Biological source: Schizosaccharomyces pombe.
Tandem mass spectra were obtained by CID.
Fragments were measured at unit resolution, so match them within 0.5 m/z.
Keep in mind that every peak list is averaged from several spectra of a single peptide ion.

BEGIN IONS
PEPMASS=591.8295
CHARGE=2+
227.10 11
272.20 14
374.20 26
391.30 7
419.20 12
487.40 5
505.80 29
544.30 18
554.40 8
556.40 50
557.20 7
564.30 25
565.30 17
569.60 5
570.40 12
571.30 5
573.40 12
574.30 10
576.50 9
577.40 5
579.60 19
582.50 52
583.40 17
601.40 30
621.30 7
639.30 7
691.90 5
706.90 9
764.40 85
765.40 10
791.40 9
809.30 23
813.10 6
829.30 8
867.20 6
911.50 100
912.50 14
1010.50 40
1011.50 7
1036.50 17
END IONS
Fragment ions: b3 at 272.20 | y3 at 374.20 | a4 at 391.30 | b4 at 419.20 | y4 at 487.40 | y9²⁺ at 505.80 | y5 at 544.30 | b5-H2O at 564.30 | p-H2O²⁺ at 582.50 | y6 at 601.40 | b6-H2O at 621.30 | b6 at 639.30 | y7 at 764.40 | y7 M+1 at 765.40 | b8-H2O at 791.40 | b8 at 809.30 | y8 at 911.50 | y8 M+1 at 912.50 | y9 at 1010.50 | y9 M+1 at 1011.50 | b10 at 1036.50
Best candidate: TAVFYGGINIK
Conf.: very strong
Cleavages seen: 8 of 10; Protein: ATP-dependent RNA helicase uap56 (uap56, O13792); Protein positions: 151-161; Taxon: Schizosaccharomyces pombe; Order not shown by the fragments: T1-A2, N9-I10